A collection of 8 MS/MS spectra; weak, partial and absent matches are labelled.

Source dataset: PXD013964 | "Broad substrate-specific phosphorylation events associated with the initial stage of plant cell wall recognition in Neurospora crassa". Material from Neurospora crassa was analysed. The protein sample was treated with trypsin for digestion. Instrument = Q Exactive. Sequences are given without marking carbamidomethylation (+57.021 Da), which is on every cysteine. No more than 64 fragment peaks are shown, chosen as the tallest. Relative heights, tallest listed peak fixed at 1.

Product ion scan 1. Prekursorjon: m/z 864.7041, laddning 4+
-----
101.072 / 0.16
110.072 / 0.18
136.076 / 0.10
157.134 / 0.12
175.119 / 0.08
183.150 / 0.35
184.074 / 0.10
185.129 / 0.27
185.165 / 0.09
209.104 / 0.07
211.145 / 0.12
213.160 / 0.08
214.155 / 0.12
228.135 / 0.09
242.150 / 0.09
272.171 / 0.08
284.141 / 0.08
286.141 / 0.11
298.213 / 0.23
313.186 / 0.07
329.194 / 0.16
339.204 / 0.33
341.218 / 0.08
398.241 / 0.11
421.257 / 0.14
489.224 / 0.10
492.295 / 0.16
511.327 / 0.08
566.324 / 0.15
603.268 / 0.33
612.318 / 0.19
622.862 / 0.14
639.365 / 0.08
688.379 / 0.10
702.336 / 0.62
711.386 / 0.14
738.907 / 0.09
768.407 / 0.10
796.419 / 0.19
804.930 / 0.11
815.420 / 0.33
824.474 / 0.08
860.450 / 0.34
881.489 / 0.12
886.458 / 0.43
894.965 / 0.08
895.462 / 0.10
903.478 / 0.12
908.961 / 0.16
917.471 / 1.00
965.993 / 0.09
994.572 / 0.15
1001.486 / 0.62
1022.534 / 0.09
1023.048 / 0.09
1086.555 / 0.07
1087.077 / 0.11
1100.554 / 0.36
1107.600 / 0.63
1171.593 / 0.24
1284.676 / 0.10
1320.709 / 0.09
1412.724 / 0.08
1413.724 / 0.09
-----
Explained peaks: 175.119 y_1, 272.171 y_2, 329.194 y_3, 489.224 y_4, 603.268 y_5, 702.336 y_6, 815.420 y_7, 886.458 y_8, 1001.486 y_9, 1100.554 y_10, 1171.593 y_11, 1284.676 y_12, 1412.724 y_13, 213.160 b_2, 421.257 b_4, 492.295 b_5, 639.365 b_6, 768.407 b_7, 881.489 b_8, 994.572 b_9, 566.324 b_10++, 622.862 b_11++, 688.379 b_12++, 738.907 b_13++, 796.419 b_14++, 860.450 b_15++, 917.471 b_16++, 965.993 b_17++, 1022.534 b_18++, 908.961 b_16-NH3++, 185.165 a_2, 157.134 internal-IA-CO, 183.150 internal-PI-CO, 185.129 internal-IA, 209.104 internal-AH, 211.145 internal-PI, 214.155 internal-IQ-CO, 242.150 internal-IQ, 286.141 internal-AVD, 313.186 internal-QIA, 339.204 internal-PIQ, 398.241 internal-AIVN, 101.072 immonium Q, 110.072 immonium H, 1413.724 y_13 isotope
Shortlist:
1. IVAHAFEIIHLMTDQNPIQIAVDAIVNCGPR [secure]
Calculated mass: 3454.7854 Da

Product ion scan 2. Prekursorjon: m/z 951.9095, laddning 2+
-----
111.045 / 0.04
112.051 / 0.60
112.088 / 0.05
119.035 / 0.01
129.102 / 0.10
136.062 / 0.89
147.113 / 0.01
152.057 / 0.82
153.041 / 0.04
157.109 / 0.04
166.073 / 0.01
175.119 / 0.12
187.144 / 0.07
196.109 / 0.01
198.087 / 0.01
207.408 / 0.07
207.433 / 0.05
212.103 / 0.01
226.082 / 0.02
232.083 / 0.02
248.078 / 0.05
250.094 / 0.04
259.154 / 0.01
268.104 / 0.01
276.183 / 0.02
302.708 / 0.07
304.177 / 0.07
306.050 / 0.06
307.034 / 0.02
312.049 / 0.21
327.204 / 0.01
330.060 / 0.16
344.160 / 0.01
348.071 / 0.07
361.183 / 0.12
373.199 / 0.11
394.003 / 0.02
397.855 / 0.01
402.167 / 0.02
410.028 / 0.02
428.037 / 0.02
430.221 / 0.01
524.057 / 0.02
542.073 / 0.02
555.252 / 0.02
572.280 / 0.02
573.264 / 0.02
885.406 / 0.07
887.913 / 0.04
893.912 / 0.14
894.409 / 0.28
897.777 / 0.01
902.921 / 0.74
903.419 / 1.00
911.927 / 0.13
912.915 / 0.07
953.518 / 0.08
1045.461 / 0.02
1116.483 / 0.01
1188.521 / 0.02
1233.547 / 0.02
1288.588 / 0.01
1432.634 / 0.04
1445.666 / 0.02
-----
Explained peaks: 175.119 y_1, 361.183 y_3, 572.280 y_5, 1045.461 y_10, 1288.588 y_13, 1432.634 y_15, 304.177 b_2, 157.109 y_1-H2O, 344.160 y_3-NH3, 555.252 y_5-NH3, 373.199 b_3-H3PO4, 430.221 b_4-H3PO4, 276.183 a_2, 902.921 prec-H3PO4++, 112.088 immonium R-NH3, 903.419 prec-H3PO4++ isotope
Shortlist:
1. RFS[Phospho]GSTAASGNQSPNGER [secure]
Calculated mass: 1901.8017 Da

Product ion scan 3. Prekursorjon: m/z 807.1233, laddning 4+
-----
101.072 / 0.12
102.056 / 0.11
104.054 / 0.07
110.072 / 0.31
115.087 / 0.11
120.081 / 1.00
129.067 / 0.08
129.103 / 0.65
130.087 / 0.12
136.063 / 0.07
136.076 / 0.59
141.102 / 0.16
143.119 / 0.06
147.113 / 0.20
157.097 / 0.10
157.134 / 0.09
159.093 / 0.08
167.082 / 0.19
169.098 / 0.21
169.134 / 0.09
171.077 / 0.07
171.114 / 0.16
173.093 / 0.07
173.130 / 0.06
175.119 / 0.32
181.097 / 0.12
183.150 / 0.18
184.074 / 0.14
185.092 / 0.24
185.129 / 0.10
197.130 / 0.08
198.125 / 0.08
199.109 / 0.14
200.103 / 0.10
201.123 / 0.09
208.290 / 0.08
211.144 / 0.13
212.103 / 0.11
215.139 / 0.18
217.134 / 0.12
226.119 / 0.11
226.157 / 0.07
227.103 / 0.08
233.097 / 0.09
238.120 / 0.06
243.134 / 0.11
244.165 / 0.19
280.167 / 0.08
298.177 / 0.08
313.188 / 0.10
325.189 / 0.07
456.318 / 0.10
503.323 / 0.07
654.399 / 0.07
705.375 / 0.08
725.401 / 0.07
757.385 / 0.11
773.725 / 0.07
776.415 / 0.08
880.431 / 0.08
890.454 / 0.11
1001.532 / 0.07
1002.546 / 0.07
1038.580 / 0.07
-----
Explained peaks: 147.113 y_1, 503.323 y_4, 705.375 y_6, 776.415 y_7, 890.454 y_8, 129.103 y_1-H2O, 130.087 y_1-NH3, 198.125 b_2-H2O, 199.109 b_2-NH3, 102.056 immonium E, 120.081 immonium F, 136.076 immonium Y
Shortlist:
1. KSFDASAANVRPFSEST[Phospho]PAYENASDVKEK [outside chance]
2. KSFDASAANVRPFSESTPAY[Phospho]ENASDVKEK [outside chance]
3. KSFDAS[Phospho]AANVRPFSESTPAYENASDVKEK [outside chance]
4. KSFDASAANVRPFSES[Phospho]TPAYENASDVKEK [outside chance]

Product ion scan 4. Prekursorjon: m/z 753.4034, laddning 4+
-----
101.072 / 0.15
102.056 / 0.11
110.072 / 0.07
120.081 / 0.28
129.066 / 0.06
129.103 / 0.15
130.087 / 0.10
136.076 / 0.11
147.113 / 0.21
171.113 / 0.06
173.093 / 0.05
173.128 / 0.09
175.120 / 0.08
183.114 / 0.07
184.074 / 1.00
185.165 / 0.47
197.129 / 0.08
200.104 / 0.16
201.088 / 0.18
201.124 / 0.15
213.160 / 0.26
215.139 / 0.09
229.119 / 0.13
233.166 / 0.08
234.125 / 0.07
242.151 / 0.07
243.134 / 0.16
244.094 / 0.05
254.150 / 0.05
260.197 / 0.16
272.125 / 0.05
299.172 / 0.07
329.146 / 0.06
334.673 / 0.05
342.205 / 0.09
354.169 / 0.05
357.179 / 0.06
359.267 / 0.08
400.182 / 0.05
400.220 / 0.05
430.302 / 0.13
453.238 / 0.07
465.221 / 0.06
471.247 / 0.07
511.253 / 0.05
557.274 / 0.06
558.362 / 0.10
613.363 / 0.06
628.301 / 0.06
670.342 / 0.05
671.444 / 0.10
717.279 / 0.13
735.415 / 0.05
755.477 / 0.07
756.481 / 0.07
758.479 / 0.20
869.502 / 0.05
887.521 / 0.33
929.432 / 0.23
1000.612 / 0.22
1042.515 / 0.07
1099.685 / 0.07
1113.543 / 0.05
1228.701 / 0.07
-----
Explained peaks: 147.113 y_1, 260.197 y_2, 359.267 y_3, 430.302 y_4, 558.362 y_5, 671.444 y_6, 758.479 y_7, 887.521 y_8, 1000.612 y_9, 1099.685 y_10, 1228.701 y_11, 213.160 b_2, 929.432 b_10, 1042.515 b_11, 1113.543 b_12, 129.103 y_1-H2O, 130.087 y_1-NH3, 869.502 y_8-H2O, 185.165 a_2, 272.125 internal-AEA, 299.172 internal-AQV, 329.146 internal-EAQ, 342.205 internal-VEL, 357.179 internal-QDI, 400.182 internal-AEAQ, 400.220 internal-SLQA, 471.247 internal-VELE, 101.072 immonium Q, 102.056 immonium E
Shortlist:
1. IVSGGGSQQDIAEAQVELEVLESLQAVLK [secure]
Calculated mass: 3009.5870 Da

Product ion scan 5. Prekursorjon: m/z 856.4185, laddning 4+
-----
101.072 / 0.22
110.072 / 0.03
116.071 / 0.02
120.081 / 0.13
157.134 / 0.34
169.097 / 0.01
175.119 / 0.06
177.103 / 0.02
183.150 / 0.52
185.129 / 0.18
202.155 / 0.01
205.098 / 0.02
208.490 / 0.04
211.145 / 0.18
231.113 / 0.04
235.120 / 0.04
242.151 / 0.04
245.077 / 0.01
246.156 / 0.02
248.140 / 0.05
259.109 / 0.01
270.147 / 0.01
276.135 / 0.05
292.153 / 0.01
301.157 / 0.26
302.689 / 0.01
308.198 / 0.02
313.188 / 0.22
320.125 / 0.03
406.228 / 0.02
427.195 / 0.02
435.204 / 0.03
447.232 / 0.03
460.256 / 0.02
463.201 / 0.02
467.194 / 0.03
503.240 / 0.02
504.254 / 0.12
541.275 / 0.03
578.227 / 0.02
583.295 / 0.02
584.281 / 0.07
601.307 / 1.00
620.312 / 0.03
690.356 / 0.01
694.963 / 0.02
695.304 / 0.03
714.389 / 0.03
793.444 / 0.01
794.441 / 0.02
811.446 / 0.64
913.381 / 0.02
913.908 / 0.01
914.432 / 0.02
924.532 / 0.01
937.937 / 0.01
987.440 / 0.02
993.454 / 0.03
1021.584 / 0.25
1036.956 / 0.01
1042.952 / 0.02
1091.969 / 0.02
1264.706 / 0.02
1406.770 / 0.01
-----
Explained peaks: 175.119 y_1, 246.156 y_2, 447.232 y_4, 504.254 y_5, 601.307 y_6, 301.157 y_6++, 714.389 y_7, 811.446 y_8, 406.228 y_8++, 924.532 y_9, 1021.584 y_10, 1264.706 y_13, 1406.770 y_15, 185.129 b_2, 313.188 b_3, 460.256 b_4, 583.295 y_6-H2O, 584.281 y_6-NH3, 292.153 y_6-H2O++, 157.134 a_2, 169.097 internal-PA, 177.103 internal-FG-CO, 183.150 internal-PI-CO, 205.098 internal-FG, 211.145 internal-PI, 235.120 internal-PH, 242.151 internal-IQ, 245.077 internal-DE, 248.140 internal-QF-CO, 276.135 internal-QF, 308.198 internal-PIP, 320.125 internal-GFD, 427.195 internal-THST, 467.194 internal-FGFD, 101.072 immonium Q, 110.072 immonium H, 120.081 immonium F
Shortlist:
1. AIQFGFDES[Phospho]PAITHSTPHAAGSVPIPIPGSNAR [uncertain]
2. AIQFGFDESPAITHST[Phospho]PHAAGSVPIPIPGSNAR [outside chance]
3. AIQFGFDESPAITHS[Phospho]TPHAAGSVPIPIPGSNAR [outside chance]
4. AIQFGFDESPAIT[Phospho]HSTPHAAGSVPIPIPGSNAR [outside chance]

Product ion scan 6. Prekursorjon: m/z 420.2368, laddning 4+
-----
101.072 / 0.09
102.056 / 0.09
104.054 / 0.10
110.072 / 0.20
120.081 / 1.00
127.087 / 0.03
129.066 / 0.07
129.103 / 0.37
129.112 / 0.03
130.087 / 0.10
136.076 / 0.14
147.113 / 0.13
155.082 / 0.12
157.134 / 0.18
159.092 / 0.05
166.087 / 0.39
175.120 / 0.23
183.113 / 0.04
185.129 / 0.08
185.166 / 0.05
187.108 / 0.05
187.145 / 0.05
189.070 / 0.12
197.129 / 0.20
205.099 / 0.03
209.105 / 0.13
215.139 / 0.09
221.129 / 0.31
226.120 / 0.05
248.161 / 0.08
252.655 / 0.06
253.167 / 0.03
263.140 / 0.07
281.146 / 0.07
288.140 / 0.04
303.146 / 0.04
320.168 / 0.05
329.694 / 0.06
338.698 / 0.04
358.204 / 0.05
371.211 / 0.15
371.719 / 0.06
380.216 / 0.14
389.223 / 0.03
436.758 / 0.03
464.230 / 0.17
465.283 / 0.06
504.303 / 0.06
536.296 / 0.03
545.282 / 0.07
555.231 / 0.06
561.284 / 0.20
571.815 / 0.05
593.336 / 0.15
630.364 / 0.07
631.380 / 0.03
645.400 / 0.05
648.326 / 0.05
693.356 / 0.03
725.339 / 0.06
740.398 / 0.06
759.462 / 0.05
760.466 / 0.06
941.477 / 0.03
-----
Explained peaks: 175.120 y_1, 464.230 y_4, 561.284 y_5, 281.146 y_5++, 504.303 b_4, 252.655 b_4++, 338.698 b_6++, 389.223 b_7++, 253.167 b_2-NH3, 127.087 b_2-NH3++, 329.694 b_6-H2O++, 380.216 b_7-H2O++, 436.758 b_8-H2O++, 104.054 immonium M, 110.072 immonium H
Shortlist:
1. IRPHATTLNIPGMTR [probable]
Calculated mass: 1676.9144 Da

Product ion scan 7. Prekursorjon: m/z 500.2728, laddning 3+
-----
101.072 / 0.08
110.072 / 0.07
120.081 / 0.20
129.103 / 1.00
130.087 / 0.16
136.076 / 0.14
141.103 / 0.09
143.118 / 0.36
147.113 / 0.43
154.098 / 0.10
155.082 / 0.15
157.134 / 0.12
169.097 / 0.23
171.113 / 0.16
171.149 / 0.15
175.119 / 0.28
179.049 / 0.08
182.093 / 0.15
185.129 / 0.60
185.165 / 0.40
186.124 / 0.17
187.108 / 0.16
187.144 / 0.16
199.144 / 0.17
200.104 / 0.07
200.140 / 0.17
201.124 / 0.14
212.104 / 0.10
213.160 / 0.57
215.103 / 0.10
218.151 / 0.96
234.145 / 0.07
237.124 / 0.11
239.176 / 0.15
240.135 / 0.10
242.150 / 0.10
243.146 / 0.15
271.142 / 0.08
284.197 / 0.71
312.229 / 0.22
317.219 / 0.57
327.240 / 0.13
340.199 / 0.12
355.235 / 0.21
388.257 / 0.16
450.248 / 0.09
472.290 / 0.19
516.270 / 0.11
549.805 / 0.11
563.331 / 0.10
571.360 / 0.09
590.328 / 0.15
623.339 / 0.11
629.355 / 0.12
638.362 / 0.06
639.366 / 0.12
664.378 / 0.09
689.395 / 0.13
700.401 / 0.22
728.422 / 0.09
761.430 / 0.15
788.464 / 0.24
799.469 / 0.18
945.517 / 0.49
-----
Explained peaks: 175.119 y_1, 450.248 y_3, 563.331 y_4, 664.378 y_5, 761.430 y_6, 945.517 y_8, 215.103 b_2, 187.108 a_2, 101.072 immonium Q, 120.081 immonium F
Shortlist:
1. VDPGGKPSPTLQFR [probable]
Calculated mass: 1497.7940 Da

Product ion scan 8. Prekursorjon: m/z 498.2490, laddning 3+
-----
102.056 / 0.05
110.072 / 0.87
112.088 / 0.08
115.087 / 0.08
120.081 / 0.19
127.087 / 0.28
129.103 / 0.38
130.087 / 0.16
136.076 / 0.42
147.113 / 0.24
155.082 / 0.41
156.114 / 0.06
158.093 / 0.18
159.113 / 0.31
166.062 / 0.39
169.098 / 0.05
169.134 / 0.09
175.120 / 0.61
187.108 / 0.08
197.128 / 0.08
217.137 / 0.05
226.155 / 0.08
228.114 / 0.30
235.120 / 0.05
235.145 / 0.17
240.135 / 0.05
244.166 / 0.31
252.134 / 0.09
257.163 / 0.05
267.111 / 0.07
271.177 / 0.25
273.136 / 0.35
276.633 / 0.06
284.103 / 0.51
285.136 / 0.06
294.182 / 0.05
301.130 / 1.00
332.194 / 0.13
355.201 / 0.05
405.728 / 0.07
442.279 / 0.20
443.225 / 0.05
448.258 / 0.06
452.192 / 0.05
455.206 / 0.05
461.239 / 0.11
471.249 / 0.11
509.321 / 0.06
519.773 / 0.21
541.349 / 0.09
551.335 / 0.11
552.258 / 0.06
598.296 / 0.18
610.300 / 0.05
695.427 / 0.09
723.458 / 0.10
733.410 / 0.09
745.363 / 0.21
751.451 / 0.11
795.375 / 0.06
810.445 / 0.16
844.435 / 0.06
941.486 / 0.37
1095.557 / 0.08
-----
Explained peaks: 147.113 y_1, 332.194 y_3, 461.239 y_4, 598.296 y_5, 745.363 y_6, 844.435 y_7, 941.486 y_8, 471.249 y_8++, 519.773 y_9++, 1095.557 y_10, 301.130 b_2, 455.206 b_4, 552.258 b_5, 276.633 b_5++, 129.103 y_1-H2O, 130.087 y_1-NH3, 257.163 y_2-H2O, 443.225 y_4-H2O, 273.136 a_2, 127.087 internal-PG-CO, 155.082 internal-PG, 169.134 internal-PV-CO, 197.128 internal-PV, 235.120 internal-HP, 252.134 internal-PGP, 267.111 internal-HE, 285.136 internal-FH, 294.182 internal-PPV, 448.258 internal-PGPPV, 452.192 internal-HEGQ, 610.300 internal-PVFHE, 102.056 immonium E, 110.072 immonium H, 120.081 immonium F, 136.076 immonium Y
Shortlist:
1. YHPGPPVFHEGQK [secure]
Calculated mass: 1491.7259 Da